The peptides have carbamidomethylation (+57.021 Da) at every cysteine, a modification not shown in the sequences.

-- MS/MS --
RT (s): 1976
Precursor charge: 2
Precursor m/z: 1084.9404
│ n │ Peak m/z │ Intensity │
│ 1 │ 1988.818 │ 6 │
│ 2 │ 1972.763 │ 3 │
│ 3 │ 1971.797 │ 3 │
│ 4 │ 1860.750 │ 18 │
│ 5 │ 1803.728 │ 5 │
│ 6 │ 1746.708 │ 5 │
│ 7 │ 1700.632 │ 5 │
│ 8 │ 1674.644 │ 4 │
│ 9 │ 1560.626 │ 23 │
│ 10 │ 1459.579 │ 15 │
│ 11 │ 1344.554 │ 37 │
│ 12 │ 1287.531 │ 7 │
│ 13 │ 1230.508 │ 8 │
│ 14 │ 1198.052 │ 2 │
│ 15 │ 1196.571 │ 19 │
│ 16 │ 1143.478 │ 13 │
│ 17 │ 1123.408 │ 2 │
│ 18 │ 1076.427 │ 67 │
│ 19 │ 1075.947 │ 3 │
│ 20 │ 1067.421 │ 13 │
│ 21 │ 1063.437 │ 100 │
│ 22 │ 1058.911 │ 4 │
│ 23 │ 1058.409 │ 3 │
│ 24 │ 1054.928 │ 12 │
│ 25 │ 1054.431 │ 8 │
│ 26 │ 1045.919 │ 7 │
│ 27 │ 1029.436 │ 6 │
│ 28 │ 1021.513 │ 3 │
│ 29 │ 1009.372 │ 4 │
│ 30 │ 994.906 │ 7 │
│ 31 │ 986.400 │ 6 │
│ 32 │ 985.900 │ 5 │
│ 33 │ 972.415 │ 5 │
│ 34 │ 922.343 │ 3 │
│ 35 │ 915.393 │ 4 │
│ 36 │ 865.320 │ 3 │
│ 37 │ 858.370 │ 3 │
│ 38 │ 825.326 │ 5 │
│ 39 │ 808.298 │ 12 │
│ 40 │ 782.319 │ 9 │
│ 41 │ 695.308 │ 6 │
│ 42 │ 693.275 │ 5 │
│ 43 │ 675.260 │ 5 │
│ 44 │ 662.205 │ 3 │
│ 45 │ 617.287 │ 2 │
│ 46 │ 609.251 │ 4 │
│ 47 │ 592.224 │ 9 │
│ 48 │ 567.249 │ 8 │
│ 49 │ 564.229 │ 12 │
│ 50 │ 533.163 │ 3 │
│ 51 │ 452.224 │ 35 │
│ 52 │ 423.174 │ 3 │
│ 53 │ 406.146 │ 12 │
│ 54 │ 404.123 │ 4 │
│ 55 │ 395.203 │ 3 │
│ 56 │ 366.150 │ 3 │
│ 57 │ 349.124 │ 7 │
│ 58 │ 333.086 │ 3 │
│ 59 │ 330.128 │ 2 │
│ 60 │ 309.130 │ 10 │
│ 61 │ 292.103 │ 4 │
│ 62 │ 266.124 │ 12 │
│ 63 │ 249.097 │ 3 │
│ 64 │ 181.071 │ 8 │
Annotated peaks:
181.07: b1
292.10: b2-17
309.13: b2
349.12: b3-17
366.15: b3
395.20: y3
406.15: b4-17
423.17: b4
452.22: y4
567.25: y5
592.22: b5-17
609.25: b5
693.28: b6-17
695.31: y6
808.30: b7-17
825.33: b7
858.37: y7
865.32: b8-17
915.39: y8
922.34: b9-17
972.42: y9
985.90: y21-18^2+
986.40: y21-17^2+
994.91: y21^2+
1009.37: b10-17
1029.44: y10
1076.43: parent-17^2+
1123.41: b12-17
1143.48: y12
1230.51: y13
1287.53: y14
1344.55: y15
1459.58: y16
1560.63: y17
1700.63: b18-17
1746.71: y18
1803.73: y19
1860.75: y20
1971.80: y21-17
1988.82: y21
Putative peptide: [Carbamyl]-HQGGWTDGGSGGGGGYQDGGYR (confidence 99%)
PTMs: carbamylation on the N-terminus
Cleavages seen: 18 of 21
Source protein: Protein FAM98A (FAM98A, Q8NCA5)
Location: 379-400
Taxon: Homo sapiens
Observed mass: 2167.866 Da

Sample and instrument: Sample organism: Homo sapiens. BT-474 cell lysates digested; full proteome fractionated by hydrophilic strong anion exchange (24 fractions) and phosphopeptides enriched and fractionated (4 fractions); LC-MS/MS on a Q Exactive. Conditions of this sample: strain: BT-474; material: cultured breast cancer cells; extract: full proteome, hydrophilic strong anion exchange fractionation; fraction: 19. Enzyme: trypsin. The experiment used HCD for fragmentation.